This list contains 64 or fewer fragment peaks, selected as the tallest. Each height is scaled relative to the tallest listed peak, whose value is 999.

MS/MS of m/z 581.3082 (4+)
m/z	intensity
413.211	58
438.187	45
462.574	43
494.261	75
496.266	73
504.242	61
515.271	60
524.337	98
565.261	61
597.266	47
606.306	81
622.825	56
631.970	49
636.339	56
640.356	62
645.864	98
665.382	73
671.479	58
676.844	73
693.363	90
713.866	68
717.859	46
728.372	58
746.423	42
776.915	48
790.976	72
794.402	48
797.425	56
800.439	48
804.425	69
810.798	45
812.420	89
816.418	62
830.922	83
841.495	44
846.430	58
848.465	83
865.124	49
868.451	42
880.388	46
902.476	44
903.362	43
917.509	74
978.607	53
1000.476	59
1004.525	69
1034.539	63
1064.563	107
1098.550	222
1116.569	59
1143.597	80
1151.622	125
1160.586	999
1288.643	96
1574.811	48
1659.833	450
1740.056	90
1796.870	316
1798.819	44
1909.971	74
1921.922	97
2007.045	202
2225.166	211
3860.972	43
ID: PFAPLHGGGSLHYALSRKAGAGGT
Chance of being right: 90%
Modifications: none
Molecular formula: C104H160N32O29
Theoretical neutral mass: 2321.2029 Da
Precursor mass error: +0.3 ppm
Protein match: Neurofilament heavy polypeptide (Nefh, P16884)
Protein positions: 14-37
Taxon: Rattus norvegicus
Measured neutral mass: 2321.204 Da
Residues whose order the peaks leave open: G7-L11, Y13-A14, S16-T24
Annotated peaks: 413.211 b4; 636.339 y13-17^2; 693.363 y22^3; 794.402 b16-18^2; 804.425 y9; 816.418 b9-18; 917.509 y10; 1034.539 b11; 1064.563 b22-18^2; 1151.622 y12; 1288.643 y13; 1659.833 y18; 1796.870 y19; 1909.971 y20; 2007.045 y21; 2225.166 y23

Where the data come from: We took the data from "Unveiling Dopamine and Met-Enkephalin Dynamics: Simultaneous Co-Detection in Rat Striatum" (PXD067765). The sample analysed here came from Rattus norvegicus. Fast-scan cyclic voltammetry at carbon microelectrodes was used to co-detect dopamine and met-enkephalin release in rat striatal slices under electrical stimulation of varying parameters. Peptides released from slices were captured on C18 microbeads and analysed by mass spectrometry to validate the enkephalin signals. Recorded for this sample: material: striatal slice releasate; extract: C18 microbead capture. Was there a digestion step? No, the peptides were measured without protease treatment. Source instrument: timsTOF Pro 2.